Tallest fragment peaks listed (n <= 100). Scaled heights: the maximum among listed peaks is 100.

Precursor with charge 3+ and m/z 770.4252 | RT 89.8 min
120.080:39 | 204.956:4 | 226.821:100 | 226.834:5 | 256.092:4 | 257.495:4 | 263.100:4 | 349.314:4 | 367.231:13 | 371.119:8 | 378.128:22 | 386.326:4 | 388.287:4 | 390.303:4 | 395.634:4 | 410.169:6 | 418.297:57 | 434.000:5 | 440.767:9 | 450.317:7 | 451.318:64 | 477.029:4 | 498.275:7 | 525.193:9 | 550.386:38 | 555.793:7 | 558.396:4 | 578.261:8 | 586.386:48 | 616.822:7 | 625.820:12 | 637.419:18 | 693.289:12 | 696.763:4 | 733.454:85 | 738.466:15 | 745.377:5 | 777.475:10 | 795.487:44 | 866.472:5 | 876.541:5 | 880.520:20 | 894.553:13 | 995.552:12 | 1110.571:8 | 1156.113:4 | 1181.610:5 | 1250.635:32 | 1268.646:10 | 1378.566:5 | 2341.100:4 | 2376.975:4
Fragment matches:
451.318	y(1)
550.386	y(2)
637.419	y(3)
738.466	y(4)
795.487	y(5)
894.553	y(6)
418.297	b(1)
586.386	b(3)
733.454	b(4)
880.520	b(5)
995.552	b(6)
1110.571	b(7)
1181.610	b(8)
1268.646	b(9)
777.475	y(5)-H2O
876.541	y(6)-H2O
1250.635	b(9)-H2O
390.303	a(1)
558.396	a(3)
263.100	int(FD)
378.128	int(FDD)
410.169	int(FFD)
525.193	int(FFDD)
578.261	int(PAFFD)
693.289	int(PAFFDD)
120.080	Imm-F
Call: [+304.2071]-LPAFFDDASFVGTSVK[+304.2071]
Estimated probability: 99%
Monoisotopic mass: 2308.2600 Da
Bonds covered: 14 of 15
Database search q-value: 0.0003
Protein match: Ferrochelatase (hemH, Q6MHT3)
Precursor neutral mass: 2308.254 Da
Order not fixed by the main ion series: P2-A3

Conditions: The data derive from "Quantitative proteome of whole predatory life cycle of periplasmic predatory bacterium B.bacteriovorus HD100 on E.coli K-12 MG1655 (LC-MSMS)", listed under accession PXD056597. Organism of origin: Bdellovibrio bacteriovorus HD100. The sample: strain: HD100 and K-12 MG1655; material: cell pellet; genotype: wild type; medium: Ca/HEPES buffer. Enzyme used for proteolysis: trypsin. Measured on Orbitrap Fusion Lumos.